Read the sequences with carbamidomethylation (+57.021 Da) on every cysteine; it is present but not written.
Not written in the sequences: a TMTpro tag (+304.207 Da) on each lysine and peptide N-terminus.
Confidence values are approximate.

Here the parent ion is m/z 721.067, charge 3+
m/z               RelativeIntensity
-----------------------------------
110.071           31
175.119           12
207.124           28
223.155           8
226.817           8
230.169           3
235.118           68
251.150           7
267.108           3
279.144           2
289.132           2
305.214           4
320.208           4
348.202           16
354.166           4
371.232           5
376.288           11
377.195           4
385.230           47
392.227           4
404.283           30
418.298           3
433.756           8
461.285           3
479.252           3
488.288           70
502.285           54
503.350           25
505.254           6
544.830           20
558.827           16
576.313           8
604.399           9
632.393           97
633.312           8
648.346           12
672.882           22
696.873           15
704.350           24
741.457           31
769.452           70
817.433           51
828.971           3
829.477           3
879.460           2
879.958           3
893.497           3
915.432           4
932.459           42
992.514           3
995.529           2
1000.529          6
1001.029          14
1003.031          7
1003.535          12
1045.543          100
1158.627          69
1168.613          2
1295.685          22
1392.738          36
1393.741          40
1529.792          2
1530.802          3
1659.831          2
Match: VVEHPHILDIAQQAMR [0.99]
Chemical formula: C89[13C]7H158N26[15N]2O26S | Monoisotopic mass: 2160.1798 Da | Share of listed intensity explained: 86% | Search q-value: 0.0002 | Measured neutral mass: 2160.179 Da
Identified fragments: 110.071 = imm. H | 175.119 = y1 | 207.124 = HP-CO internal | 223.155 = HI-CO internal | 235.118 = HP internal | 251.150 = HI internal | 267.108 = EH internal | 289.132 = y2-NH3 | 305.214 = whole tag | 348.202 = PHI internal | 376.288 = a1 | 377.195 = y3 | 385.230 = b4^2 | 404.283 = b1 | 433.756 = b5^2 | 461.285 = PHIL internal | 502.285 = b6^2 | 503.350 = b2 | 505.254 = y4 | 558.827 = b7^2 | 576.313 = PHILD internal | 604.399 = a3 | 632.393 = b3 | 633.312 = y5 | 648.346 = y11^2 | 672.882 = b9^2 | 696.873 = y12^2 | 704.350 = y6 | 741.457 = a4 | 769.452 = b4 | 817.433 = y7 | 828.971 = b12^2 | 829.477 = b12^2 isotope | 879.460 = y15^2 | 879.958 = y15^2 isotope | 915.432 = y8-NH3 | 932.459 = y8 | 1045.543 = y9 | 1158.627 = y10 | 1295.685 = y11 | 1392.738 = y12 | 1393.741 = y12 isotope | 1529.792 = y13 | 1530.802 = y13 isotope

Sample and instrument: Cleaved with trypsin. Recorded on Orbitrap Fusion Lumos.